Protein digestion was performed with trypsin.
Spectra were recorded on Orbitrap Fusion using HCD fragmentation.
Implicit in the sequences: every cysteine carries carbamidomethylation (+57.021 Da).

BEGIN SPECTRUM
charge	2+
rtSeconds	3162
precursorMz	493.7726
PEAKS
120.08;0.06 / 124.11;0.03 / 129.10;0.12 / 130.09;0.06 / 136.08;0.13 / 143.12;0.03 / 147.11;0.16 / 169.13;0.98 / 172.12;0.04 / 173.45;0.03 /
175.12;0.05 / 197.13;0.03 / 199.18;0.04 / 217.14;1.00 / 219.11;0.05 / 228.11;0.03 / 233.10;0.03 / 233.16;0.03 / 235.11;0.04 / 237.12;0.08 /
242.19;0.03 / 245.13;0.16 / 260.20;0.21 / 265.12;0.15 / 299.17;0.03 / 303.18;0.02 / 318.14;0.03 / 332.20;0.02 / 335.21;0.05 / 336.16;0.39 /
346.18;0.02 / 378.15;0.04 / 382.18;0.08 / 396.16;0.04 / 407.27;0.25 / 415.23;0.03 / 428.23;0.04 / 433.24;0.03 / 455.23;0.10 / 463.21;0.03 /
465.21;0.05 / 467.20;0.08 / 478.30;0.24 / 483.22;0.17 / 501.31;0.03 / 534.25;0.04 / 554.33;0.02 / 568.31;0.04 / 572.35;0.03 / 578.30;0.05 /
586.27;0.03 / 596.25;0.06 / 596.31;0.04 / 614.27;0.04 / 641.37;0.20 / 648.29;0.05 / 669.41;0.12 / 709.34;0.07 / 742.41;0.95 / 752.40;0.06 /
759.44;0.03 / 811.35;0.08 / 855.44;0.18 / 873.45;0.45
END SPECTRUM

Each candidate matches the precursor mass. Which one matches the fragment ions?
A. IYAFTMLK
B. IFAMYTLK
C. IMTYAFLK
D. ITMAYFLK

C. Count of matched b and y ions: 4 for A, 4 for B, 9 for C and 6 for D.

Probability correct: 99%
Fragment assignments: F immonium at 120.08, y1-H2O at 129.10, y1-NH3 at 130.09, Y immonium at 136.08, y1 at 147.11, a2 at 217.14, internal AF at 219.11, internal MT at 233.10, internal YA at 235.11, internal TY-CO at 237.12, y2-H2O at 242.19, b2 at 245.13, y2 at 260.20, internal TY at 265.12, internal TYA-H2O at 318.14, internal AFL at 332.20, internal TYA at 336.16, b3 at 346.18, internal MTY-H2O at 378.15, internal YAF at 382.18, internal MTY at 396.16, y3 at 407.27, y7-H2O++ at 428.23, internal MTYA at 467.20, y4 at 478.30, internal TYAF at 483.22, y5 at 641.37, b6-H2O at 709.34, y6 at 742.41, y7-H2O at 855.44, y7 at 873.45
Likely also present: GLFPAVGAVR [z=2] - y1 at 175.12, b4 at 415.23, y5 at 501.31, y6 at 572.35, y7 at 669.41